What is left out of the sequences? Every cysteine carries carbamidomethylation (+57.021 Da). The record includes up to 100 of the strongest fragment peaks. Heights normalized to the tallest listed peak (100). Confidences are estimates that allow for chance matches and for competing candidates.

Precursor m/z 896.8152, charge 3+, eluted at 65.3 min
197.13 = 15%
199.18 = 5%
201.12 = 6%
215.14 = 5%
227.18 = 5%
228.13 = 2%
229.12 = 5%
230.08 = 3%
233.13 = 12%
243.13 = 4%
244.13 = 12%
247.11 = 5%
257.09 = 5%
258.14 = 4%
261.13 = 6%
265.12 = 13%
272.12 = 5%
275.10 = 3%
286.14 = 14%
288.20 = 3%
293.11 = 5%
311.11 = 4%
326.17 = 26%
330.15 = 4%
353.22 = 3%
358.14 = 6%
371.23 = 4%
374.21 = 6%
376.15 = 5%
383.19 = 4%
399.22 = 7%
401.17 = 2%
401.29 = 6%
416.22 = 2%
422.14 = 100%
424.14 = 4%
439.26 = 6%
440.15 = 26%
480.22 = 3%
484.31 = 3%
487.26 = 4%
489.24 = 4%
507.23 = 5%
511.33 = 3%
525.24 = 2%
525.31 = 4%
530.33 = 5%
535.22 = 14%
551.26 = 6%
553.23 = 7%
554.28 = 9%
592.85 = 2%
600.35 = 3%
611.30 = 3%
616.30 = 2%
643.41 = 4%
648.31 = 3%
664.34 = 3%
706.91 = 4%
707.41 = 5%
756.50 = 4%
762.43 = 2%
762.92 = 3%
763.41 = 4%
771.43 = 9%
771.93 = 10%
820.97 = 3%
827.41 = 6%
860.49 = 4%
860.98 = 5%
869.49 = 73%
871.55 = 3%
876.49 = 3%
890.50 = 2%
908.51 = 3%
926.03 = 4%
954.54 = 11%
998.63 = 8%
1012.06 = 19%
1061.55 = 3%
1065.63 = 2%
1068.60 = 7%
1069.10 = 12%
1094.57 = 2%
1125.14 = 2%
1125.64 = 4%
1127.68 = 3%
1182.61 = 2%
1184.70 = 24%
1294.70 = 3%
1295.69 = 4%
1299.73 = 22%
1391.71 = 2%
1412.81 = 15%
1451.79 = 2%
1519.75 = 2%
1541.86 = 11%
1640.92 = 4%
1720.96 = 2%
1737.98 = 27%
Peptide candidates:
- EYM(ox)LIDGIPVEIN(deam)GEKNLLELIR (almost certain)
Molecular formula: C120H198N28O39S
Theoretical neutral mass: 2687.4092 Da
Error: +5.4 ppm
Share of listed intensity explained: 83%
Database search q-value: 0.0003
Organism: Acetivibrio thermocellus
Neutral mass: 2687.424 Da
Labelled peaks: b3-H2O at 422.14, y15++ at 869.49, y15 at 1737.98, internal PVE at 326.17, b3 at 440.15, y10 at 1184.70, y11 at 1299.73, y18++ at 1012.06, y12 at 1412.81, internal PV at 197.13, internal IDG at 286.14, b4-H2O at 535.22, a2 at 265.12, y19++ isotope at 1069.10, internal M(ox)L-CO at 233.13, y17++ at 954.54, y13 at 1541.86, y13++ isotope at 771.93, internal PVEIN(deam) at 554.28, y13++ at 771.43, y8 at 998.63, b4 at 553.23, internal LIDG at 399.22, y19++ at 1068.60, internal M(ox)L at 261.13, internal IPVE at 439.26, internal M(ox)LI at 374.21, y3 at 401.29, internal ID-CO at 201.12, internal ID at 229.12, internal LI-CO at 199.18, b3-CH4SO at 376.15, y4 at 530.33, y15-NH3++ at 860.98, internal LI at 227.18, y12++ isotope at 707.41, b2 at 293.11, internal EI-CO at 215.14, internal YM(ox) at 311.11, y5 at 643.41, y16++ at 926.03, y20++ isotope at 1125.64, y15-H2O++ at 860.49, y12++ at 706.91, y14 at 1640.92, internal EK at 258.14, internal DGIP at 383.19, b4-CH4SO at 489.24, y6 at 756.50, internal EI at 243.13, internal PVEIN(deam)G at 611.30, b5-H2O at 648.31, y13-NH3++ at 762.92, y2 at 288.20, y9 at 1127.68, b2-H2O at 275.10, y14++ at 820.97, y13-H2O++ at 762.43, y20++ at 1125.14, y15-NH3 at 1720.96, y10++ at 592.85, internal NL at 228.13, a4 at 525.24

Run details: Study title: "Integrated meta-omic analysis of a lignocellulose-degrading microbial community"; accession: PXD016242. Experimental condition: organism: SEM1b microbial consortium (Ruminiclostridium thermocellum, Coprothermobacter proteolyticus, Methanothermobacter thermautotrophicus and others); material: cells from culture; medium: spruce cellulose medium; time: 23 h. Digestion protease: trypsin. The mass spectrometer used was Q Exactive, with HCD as the fragmentation method.